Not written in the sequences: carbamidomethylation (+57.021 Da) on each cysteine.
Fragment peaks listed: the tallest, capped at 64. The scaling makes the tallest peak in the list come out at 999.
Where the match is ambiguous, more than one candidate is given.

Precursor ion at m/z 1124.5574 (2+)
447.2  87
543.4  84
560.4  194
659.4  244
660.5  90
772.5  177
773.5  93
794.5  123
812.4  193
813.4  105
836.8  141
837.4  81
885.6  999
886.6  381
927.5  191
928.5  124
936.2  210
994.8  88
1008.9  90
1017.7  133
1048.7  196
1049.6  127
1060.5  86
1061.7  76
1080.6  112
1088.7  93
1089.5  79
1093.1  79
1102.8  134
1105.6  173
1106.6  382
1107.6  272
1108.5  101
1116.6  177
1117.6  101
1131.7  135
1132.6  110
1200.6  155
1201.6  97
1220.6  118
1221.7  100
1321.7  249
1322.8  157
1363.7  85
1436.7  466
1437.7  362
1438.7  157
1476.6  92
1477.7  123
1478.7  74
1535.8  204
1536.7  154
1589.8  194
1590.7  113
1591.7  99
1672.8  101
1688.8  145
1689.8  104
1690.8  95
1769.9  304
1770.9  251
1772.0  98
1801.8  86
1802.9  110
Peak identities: 447.2: y4, 560.4: y5, 659.4: y6, 772.5: y7, 1048.7: y9, 1220.6: y11, 1321.7: y12, 1436.7: y13, 1535.8: y14, 1672.8: y15, 1769.9: y16, 936.2: y17(2+), 1017.7: y18(2+), 812.4: b7, 927.5: b8, 1200.6: b11, 1363.7: b12, 1476.6: b13, 1589.8: b14, 1688.8: b15, 1801.8: b16, 794.5: b7-18, 543.4: y5-17 or b10(2+), 885.6: y8 or y16(2+), 660.5: y6+i, 773.5: y7+i, 813.4: b7+i, 928.5: b8+i, 1049.6: y9+i, 1201.6: b11+i, 1221.7: y11+i, 1322.8: y12+i, 1437.7: y13+i, 1536.7: y14+i, 1590.7: b14+i, 1689.8: b15+i, 1770.9: y16+i, 1802.9: b16+i
Ranking: {"AE(me)YTPHVDTGDYIIVLNADK": 0.90}
Mods: methylation on E2
Elemental formula: C101H154N24O34
Precursor mass error: -2.5 ppm
Cleavages seen: 14 of 19
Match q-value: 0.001
Measured neutral mass: 2247.100 Da

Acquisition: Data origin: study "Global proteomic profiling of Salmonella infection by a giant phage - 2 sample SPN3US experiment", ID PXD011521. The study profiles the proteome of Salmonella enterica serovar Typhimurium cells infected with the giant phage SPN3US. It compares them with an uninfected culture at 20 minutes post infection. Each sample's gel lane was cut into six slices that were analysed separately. Cleaved with trypsin. Mass spectrometer used: LTQ Orbitrap Velos. Fragment m/z values are accurate only to about 0.5.